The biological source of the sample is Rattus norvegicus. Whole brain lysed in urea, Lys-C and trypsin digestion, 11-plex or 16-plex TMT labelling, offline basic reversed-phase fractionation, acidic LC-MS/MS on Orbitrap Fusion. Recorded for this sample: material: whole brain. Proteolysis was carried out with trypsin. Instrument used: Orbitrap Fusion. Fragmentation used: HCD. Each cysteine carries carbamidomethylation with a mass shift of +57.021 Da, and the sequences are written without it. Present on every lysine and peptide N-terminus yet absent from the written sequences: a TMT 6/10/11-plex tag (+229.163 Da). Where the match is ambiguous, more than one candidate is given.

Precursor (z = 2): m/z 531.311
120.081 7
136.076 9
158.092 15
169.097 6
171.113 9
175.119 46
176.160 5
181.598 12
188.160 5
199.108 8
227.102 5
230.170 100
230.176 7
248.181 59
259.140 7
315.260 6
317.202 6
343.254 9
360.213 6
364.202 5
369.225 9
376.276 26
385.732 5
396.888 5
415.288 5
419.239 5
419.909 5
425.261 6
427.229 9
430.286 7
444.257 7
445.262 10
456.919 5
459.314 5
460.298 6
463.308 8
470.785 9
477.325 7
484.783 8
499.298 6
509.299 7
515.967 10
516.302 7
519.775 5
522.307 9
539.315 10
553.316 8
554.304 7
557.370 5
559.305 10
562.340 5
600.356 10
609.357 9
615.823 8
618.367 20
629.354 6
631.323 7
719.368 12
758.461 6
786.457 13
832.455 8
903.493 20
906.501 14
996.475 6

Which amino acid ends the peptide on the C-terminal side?
Arginine, R.

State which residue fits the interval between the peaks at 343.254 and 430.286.
It works out to 87.032, which fits serine (S) (residue mass 87.032).

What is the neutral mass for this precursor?
1060.607 Da, which is the difference m/z − 1.00728 multiplied by 2.

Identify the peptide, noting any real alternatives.
LSTSPATR (0.95)

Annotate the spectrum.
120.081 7 unassigned
136.076 9 unassigned
158.092 15 y1-17
169.097 6 unassigned
171.113 9 unassigned
175.119 46 y1
176.160 5 unassigned
181.598 12 unassigned
188.160 5 unassigned
199.108 8 unassigned
227.102 5 unassigned
230.170 100 intact tag
230.176 7 unassigned
248.181 59 unassigned
259.140 7 y2-17
315.260 6 a1
317.202 6 unassigned
343.254 9 b1
360.213 6 unassigned
364.202 5 unassigned
369.225 9 unassigned
376.276 26 unassigned
385.732 5 unassigned
396.888 5 unassigned
415.288 5 unassigned
419.239 5 unassigned
419.909 5 unassigned
425.261 6 unassigned
427.229 9 y4-17
430.286 7 b2
444.257 7 y4
445.262 10 unassigned
456.919 5 unassigned
459.314 5 unassigned
460.298 6 unassigned
463.308 8 unassigned
470.785 9 unassigned
477.325 7 unassigned
484.783 8 unassigned
499.298 6 unassigned
509.299 7 unassigned
515.967 10 unassigned
516.302 7 unassigned
519.775 5 unassigned
522.307 9 precursor-18^2+
539.315 10 unassigned
553.316 8 unassigned
554.304 7 unassigned
557.370 5 unassigned
559.305 10 unassigned
562.340 5 unassigned
600.356 10 b4-18
609.357 9 unassigned
615.823 8 unassigned
618.367 20 b4
629.354 6 unassigned
631.323 7 unassigned
719.368 12 y7
758.461 6 a6
786.457 13 b6
832.455 8 unassigned
903.493 20 unassigned
906.501 14 unassigned
996.475 6 unassigned

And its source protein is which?
Transcription factor 20 (Tcf20, A0A8I5YBI4), residues 604 to 611.

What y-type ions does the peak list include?
y1, y4 and y7.

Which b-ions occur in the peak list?
b1, b2, b4 and b6.